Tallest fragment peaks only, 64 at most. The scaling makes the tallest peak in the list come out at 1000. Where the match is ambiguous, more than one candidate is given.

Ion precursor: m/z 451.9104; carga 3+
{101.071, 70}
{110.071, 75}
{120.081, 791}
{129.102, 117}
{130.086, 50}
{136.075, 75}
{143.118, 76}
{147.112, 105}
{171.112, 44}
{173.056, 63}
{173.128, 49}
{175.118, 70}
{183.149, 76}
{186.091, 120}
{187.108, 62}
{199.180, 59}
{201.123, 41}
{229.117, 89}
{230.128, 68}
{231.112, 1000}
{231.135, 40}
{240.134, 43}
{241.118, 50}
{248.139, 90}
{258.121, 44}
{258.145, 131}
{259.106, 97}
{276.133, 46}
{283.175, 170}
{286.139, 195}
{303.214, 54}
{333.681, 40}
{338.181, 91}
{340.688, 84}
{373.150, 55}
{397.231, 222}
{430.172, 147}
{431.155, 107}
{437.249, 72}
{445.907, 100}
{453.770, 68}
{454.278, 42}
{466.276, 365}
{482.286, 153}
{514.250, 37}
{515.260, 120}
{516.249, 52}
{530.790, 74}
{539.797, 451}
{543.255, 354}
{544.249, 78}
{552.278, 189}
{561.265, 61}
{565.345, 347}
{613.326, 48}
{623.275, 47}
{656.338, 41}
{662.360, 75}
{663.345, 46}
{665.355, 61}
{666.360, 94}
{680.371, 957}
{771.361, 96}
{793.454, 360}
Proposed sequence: QFN[Deamidated]GLLDVYRK
Probability correct: 99%
Also possible: none found
Precursor error: +0.4 ppm
Share of listed intensity explained: 70%
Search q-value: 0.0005
Observed mass: 1352.709 Da
Order taken from the database: none
Fragment annotation: 101.07 a(1)+; 120.08 Imm-F; 129.10 y(1)-H2O+; 130.09 y(1)-NH3+; 136.08 Imm-Y; 143.12 GL-CO internal; 147.11 y(1)+; 171.11 GL internal; 173.06 N[Deamidated]G internal; 201.12 LD-CO internal; 229.12 LD internal; 248.14 a(2)+; 258.12 b(2)-H2O+; 259.11 b(2)-NH3+; 276.13 b(2)+; 283.18 y(4)++; 286.14 N[Deamidated]GL internal; 303.21 y(2)+; 340.69 y(5)++; 373.15 b(3)-H2O+; 397.23 y(6)++; 430.17 b(4)-H2O+; 431.16 b(4)-NH3+; 445.91 precursor-H2O+++; 453.77 y(7)++; 466.28 y(3)+; 482.29 y(8)++; 530.79 y(9)-H2O++; 539.80 y(9)++; 543.26 b(5)-H2O+; 561.27 b(5)+; 565.35 y(4)+; 613.33 y(10)++; 656.34 b(6)-H2O+; 662.36 y(5)-H2O+; 663.35 y(5)-NH3+; 680.37 y(5)+; 771.36 b(7)-H2O+; 793.45 y(6)+

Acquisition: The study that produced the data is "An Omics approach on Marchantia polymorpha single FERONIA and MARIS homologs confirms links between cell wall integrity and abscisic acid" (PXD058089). The sample was taken from Marchantia polymorpha. Sample details: run type: fraction series; material: thallus with rhizoids; pooled conditions: Tak-1, Tak-2, Mpfer-1, Mpmri-1; extract: strong cation exchange fractionation; fraction: SCX fraction 8. The protease here was trypsin. Tandem mass spectra were obtained on Q Exactive Plus by means of HCD fragmentation.